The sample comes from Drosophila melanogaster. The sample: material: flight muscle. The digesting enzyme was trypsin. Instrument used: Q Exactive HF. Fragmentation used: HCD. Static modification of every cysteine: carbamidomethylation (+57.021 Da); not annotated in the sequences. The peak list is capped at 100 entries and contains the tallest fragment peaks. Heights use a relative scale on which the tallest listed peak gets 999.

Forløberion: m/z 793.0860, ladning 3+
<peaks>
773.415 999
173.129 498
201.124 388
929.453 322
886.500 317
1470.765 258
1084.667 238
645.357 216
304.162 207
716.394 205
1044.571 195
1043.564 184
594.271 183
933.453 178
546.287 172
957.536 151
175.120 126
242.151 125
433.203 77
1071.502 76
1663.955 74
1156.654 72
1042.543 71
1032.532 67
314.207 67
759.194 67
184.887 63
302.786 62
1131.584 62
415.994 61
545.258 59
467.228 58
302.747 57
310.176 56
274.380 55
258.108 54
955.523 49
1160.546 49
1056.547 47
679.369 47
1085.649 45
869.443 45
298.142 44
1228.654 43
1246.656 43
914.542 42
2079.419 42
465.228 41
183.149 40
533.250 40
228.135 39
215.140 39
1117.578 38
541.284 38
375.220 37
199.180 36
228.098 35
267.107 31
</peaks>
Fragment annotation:
175.120: y1
304.162: y2
433.203: y3
546.287: y4
645.357: y5
716.394: y6
773.415: y7
886.500: y8
957.536: y9
1044.571: y10
1470.765: y14
1032.532: y19++
201.124: b2
314.207: b3
1246.656: b11
1228.654: b11-H2O
173.129: a2
228.135: internal-GAV
242.151: internal-ALG
267.107: internal-HE
465.228: internal-PMVH
594.271: internal-PMVHE
Best hit: SILPMVHEPLESSALGAVLEER
Confidence in the match: 99%
Modifications: none
Elemental formula: C104H173N27O34S
Calculated monoisotopic mass: 2376.2359 Da
Mass error: +0.1 ppm
Explained intensity: 63%
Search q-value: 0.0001
Protein: Limpet, isoform K (Lmpt, Q7KUQ6)
Position in protein: 861-882
Protein's organism: Drosophila melanogaster
Measured neutral mass: 2376.236 Da
Order not shown by the fragments: S1-I2, P4-E8, P9-E11